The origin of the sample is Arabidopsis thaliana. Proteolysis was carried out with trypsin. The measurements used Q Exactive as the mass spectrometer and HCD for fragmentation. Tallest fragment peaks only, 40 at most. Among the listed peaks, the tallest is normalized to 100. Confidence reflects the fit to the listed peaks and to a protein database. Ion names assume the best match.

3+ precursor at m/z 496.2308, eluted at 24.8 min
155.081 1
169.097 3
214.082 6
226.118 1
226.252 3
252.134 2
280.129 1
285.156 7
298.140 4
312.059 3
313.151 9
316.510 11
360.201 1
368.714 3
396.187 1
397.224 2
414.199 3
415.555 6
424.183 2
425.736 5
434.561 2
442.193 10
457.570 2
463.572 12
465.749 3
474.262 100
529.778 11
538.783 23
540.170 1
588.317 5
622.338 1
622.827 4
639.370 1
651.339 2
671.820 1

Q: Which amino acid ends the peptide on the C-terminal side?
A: Arginine, i.e. R.

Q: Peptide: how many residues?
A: A total of 15 residues.

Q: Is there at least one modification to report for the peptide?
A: Yes, the peptide is modified: phosphorylation on S3.

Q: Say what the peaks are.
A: y6 = 639.370, y7++ +P = 368.714, y8++ +G = 397.224, y9++ +G = 425.736, y10++ +P = 474.262, y11++ +E = 538.783, y12++ +V = 588.317, y13++ +S(ph) = 671.820, b3 +SGS(ph) = 312.059, b5 +VE = 540.170, y6-NH3 = 622.338, y7-NH3++ = 360.201, y10-NH3++ = 465.749, y11-H2O++ = 529.778, y13-H3PO4++ = 622.827, y14-H3PO4++ = 651.339, b3-H3PO4 = 214.082, b4-H3PO4 = 313.151, b5-H3PO4 = 442.193, p-H3PO4+++ = 463.572, PG internal = 155.081, GPP internal = 252.134

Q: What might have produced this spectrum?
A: {"SGS(ph)VEPGGPPGGRPR": "99%"}

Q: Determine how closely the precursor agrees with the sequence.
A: The theoretical value, m/z 496.2315, yields a relative error of -1.3 ppm.

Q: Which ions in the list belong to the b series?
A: b3 and b5.